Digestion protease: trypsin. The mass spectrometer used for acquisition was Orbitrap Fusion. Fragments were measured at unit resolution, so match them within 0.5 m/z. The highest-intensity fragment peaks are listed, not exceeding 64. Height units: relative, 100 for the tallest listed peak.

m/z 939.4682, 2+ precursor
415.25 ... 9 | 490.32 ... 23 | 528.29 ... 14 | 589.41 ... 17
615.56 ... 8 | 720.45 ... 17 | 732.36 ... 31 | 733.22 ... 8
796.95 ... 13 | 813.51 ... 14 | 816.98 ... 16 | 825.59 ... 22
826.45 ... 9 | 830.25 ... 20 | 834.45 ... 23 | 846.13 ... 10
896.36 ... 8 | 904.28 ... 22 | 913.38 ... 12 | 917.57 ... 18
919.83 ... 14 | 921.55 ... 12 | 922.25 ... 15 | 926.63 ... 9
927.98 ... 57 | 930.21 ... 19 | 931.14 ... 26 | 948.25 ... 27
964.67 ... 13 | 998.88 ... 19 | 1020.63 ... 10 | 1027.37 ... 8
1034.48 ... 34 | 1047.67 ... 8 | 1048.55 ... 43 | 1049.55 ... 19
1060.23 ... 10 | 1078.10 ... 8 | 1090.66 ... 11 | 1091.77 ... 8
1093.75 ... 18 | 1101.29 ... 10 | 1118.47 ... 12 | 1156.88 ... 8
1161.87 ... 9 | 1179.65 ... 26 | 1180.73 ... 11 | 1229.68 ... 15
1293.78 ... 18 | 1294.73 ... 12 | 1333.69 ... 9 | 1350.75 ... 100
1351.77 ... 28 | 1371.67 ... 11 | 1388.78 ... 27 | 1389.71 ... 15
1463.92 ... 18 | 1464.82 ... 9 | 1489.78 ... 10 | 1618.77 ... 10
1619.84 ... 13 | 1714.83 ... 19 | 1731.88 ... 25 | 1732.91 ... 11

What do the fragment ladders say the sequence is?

Precursor (2+) at m/z 939.4682: neutral mass 1876.922 Da.

y ions, from the C-terminus, starting at water plus a proton (19.018):
y? 490.32: +471.30 = a stretch that the mass alone does not identify
y? 589.41: +99.09 = V
y? 720.45: +131.04 = M
y? 834.45: +114.00 = N
y? 1048.55: +214.10 = possibly D + V, or L/I + T (order not shown)
y? 1179.65: +131.10 = M
y? 1293.78: +114.13 = N
y? 1350.75: +56.97 = G
y? 1463.92: +113.17 = L/I
Step from the last y ion to MH+: 414.01 = a stretch that the mass alone does not identify

The b-ion series, read from the N-terminus, with a start of 1.007 (one proton):
b? 415.25: +414.24 = a stretch that the mass alone does not identify
b? 528.29: +113.04 = L/I
b? 1388.78: +860.49 = a stretch that the mass alone does not identify
b? 1489.78: +101.00 = T
b? 1618.77: +128.99 = E
b? 1731.88: +113.11 = L/I
MH+ less water exceeds the last b ion by 128.04, corresponding to K/Q

From these steps alone: [414.24 Da]LGNM[214.10 Da]NMVTEL(K/Q). L = Leu or Ile.

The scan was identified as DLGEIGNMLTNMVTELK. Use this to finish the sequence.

- DLGE: calculated 414.175, observed 414.24
- LT: calculated 214.132, observed 214.10
Total: 1876.927 Da calculated, 1876.922 Da from the precursor.

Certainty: 0.99
Ions assigned: y4 490.32; y5 589.41; y6 720.45; y7 834.45; y9 1048.55; y10 1179.65; y11 1293.78; y12 1350.75; y13 1463.92; y13(2+) 732.36; y14(2+) 796.95; y15(2+) 825.59; b4 415.25; b5 528.29; b13 1388.78; b14 1489.78; b15 1618.77; b16 1731.88; y8-H2O 917.57; y12-NH3 1333.69; b10-NH3 1027.37; b13-NH3 1371.67; b16-NH3 1714.83; y9 M+1 1049.55; y10 M+1 1180.73; y11 M+1 1294.73; y12 M+1 1351.77; b13 M+1 1389.71; y13 M+1 1464.82; b16 M+1 1732.91